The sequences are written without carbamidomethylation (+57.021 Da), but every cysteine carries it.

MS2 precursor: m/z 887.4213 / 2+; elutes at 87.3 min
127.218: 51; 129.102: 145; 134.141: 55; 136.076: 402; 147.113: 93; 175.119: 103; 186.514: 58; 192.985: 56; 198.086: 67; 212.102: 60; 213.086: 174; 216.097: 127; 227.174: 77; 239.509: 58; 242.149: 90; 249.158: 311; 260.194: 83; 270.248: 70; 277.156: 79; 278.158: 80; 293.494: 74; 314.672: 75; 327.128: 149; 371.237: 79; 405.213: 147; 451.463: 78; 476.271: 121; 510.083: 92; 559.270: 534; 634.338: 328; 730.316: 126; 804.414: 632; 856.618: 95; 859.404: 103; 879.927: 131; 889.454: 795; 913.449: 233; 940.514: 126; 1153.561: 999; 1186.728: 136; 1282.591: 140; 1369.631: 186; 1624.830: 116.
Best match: YLQSEPCYVSASEIK
Certainty: 99%
Share of listed intensity explained: 39%; Backbone bonds with an ion: 8 of 14; Taxon: Homo sapiens
Identified fragments:
- 129.102: y1-H2O
- 136.076: imm Y
- 147.113: y1
- 249.158: a2
- 260.194: y2
- 277.156: b2
- 405.213: b3
- 476.271: y4
- 634.338: y6
- 1153.561: y10
- 1282.591: y11
- 1369.631: y12

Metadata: Organism: Homo sapiens. Sample details: strain: K562; treatment: none (nuclear proteome); extract: nuclear extract, FASP digest; method: label-free, SAX fractionation; fraction: SAX pH 6. The digest was prepared with trypsin. The data were collected using HCD fragmentation.